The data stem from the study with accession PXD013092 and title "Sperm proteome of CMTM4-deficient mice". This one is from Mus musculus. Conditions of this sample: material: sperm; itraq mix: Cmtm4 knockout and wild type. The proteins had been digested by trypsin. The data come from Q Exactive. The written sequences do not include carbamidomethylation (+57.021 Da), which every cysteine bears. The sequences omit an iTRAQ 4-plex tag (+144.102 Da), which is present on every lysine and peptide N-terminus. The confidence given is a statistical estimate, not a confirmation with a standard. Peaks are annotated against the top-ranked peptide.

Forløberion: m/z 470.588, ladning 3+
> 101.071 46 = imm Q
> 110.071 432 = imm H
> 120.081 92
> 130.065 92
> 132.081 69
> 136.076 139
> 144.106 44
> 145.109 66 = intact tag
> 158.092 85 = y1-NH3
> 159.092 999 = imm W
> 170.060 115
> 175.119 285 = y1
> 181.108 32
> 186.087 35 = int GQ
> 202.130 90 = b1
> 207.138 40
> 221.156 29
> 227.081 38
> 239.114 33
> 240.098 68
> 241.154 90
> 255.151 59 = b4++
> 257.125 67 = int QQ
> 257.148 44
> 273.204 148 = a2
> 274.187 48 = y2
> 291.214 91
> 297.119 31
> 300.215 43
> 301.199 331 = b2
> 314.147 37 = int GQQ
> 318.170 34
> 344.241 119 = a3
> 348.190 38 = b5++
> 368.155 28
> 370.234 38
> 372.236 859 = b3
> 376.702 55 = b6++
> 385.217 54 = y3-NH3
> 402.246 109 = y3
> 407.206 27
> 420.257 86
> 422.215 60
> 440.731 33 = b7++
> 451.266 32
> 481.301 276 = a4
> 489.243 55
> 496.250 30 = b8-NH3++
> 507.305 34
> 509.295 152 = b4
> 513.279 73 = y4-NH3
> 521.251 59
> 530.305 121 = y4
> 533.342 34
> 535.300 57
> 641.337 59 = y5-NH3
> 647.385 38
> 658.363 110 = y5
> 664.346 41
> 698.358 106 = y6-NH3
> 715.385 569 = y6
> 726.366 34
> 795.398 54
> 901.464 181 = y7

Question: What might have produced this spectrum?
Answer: {"GVAHWGQQQVR": 0.99}

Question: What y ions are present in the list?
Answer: y1, y2, y3, y4, y5, y6 and y7.